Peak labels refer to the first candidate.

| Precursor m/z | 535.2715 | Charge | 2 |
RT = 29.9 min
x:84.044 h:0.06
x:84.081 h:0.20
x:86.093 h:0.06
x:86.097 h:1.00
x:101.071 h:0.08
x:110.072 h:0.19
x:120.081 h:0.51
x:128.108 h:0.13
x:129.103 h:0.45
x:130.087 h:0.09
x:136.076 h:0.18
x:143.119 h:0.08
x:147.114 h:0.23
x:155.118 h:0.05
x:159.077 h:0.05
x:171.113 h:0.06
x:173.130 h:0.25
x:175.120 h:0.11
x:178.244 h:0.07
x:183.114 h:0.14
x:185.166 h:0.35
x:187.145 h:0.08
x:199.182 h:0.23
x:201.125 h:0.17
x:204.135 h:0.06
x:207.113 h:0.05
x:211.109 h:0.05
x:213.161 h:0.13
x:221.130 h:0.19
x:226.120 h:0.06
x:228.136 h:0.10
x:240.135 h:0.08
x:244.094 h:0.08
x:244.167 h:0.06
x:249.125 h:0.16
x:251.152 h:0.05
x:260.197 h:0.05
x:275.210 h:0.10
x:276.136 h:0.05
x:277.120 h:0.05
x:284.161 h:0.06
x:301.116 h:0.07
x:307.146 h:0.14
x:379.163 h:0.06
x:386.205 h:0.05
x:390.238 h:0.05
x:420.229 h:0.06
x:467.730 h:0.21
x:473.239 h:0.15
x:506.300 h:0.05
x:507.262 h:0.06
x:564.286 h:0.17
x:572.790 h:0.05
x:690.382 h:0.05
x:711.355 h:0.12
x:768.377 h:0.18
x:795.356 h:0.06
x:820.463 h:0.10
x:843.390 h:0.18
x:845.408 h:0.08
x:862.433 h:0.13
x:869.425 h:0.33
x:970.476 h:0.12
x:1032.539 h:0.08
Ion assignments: 147.114 [y1+], 307.146 [y2+], 420.229 [y3+], 507.262 [y4+], 564.286 [y5+], 711.355 [y6+], 768.377 [y7+], 869.425 [y8+], 970.476 [y9+], 201.125 [b2+], 129.103 [y1-H2O+], 130.087 [y1-NH3+], 183.114 [b2-H2O+], 284.161 [b3-H2O+], 173.130 [a2+], 159.077 [internal TG], 84.081 [imm K-NH3], 86.097 [imm L/I], 120.081 [imm F]
Matches:
1) VTTGFGSLC[Carbamidomethyl]K (prob. 0.99)
PTMs: carbamidomethylation on C9
Formula: C46H76N12O15S
Calculated mass: 1068.5274 Da
Error: +1.0 ppm
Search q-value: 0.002
Peptide ends: one end was not made by the enzyme

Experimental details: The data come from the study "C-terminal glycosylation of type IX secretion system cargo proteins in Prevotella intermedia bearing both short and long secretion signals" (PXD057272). The sample is from Prevotella intermedia ATCC 25611 = DSM 20706. Conditions of this sample: strain: ATCC 25611; medium: brain-heart infusion and tryptic soy broth with hemin, vitamin K and cysteine; time: 24 h growth. Protein cleavage by trypsin. Acquired on Orbitrap Fusion Lumos.